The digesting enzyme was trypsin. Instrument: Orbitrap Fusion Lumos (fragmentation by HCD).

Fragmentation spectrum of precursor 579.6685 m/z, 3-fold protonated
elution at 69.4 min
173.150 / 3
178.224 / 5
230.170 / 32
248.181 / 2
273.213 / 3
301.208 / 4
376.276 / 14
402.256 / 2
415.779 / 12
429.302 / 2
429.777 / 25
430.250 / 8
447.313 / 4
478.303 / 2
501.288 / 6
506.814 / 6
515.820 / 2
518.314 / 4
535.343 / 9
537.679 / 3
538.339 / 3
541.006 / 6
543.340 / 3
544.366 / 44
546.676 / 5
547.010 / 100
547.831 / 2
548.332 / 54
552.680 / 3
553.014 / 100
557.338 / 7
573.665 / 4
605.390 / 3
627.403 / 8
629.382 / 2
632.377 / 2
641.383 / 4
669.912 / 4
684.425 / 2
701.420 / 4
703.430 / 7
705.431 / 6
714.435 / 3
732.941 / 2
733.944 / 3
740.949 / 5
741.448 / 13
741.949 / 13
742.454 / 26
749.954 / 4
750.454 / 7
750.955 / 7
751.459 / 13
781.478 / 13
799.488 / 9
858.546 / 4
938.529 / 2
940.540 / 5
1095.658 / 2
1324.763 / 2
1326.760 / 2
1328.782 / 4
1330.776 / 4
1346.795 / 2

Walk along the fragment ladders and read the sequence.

From precursor m/z 579.6685 and charge 3+, the neutral mass comes to 1735.984 Da.

Stepping through the y ions from the C-terminus, beginning from water plus a proton (19.018):
y1 376.276: +357.258 = K(+229.16)
y2 447.313: +71.037 = A
y3 544.366: +97.053 = P
Step from the last y ion to MH+: 1192.62 = a gap that this step does not resolve

We read the b series from the N-terminus, starting from a proton (1.007):
b1 301.208: +300.201 = A with the terminal +229.16
b2 430.250: +129.042 = E
b3 501.288: +71.038 = A
b4 858.546: +357.258 = K(+229.16)

Joining the ladders at b 858.546 and y 544.366: 335.09 = a gap that this step does not resolve

These singly charged ions give only part of the sequence: [TMT6plex]-AEAK[TMT6plex]<gap 335.09>PAK[TMT6plex].

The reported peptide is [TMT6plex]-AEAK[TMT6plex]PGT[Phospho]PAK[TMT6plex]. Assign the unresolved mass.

335.09 Da is PGT[Phospho], whose residues add up to 335.088.
Total: 1735.984 Da calculated, 1735.984 Da from the precursor.

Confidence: 99%
Identified fragments: 376.276 is y1; 447.313 is y2; 544.366 is y3; 301.208 is b1; 430.250 is b2; 501.288 is b3; 858.546 is b4; 429.777 is b4^2+; 478.303 is b5^2+; 506.814 is b6^2+; 429.302 is y2-H2O; 627.403 is y4-H3PO4; 684.425 is y5-H3PO4; 781.478 is y6-H3PO4; 605.390 is y8-H3PO4^2+; 669.912 is y9-H3PO4^2+; 1095.658 is b7-H3PO4; 548.332 is b7-H3PO4^2+; 632.377 is b9-H3PO4^2+; 273.213 is a1; 402.256 is a2; 547.010 is precursor-H3PO4^3+; 573.665 is precursor-H2O^3+; 230.170 is cleaved tag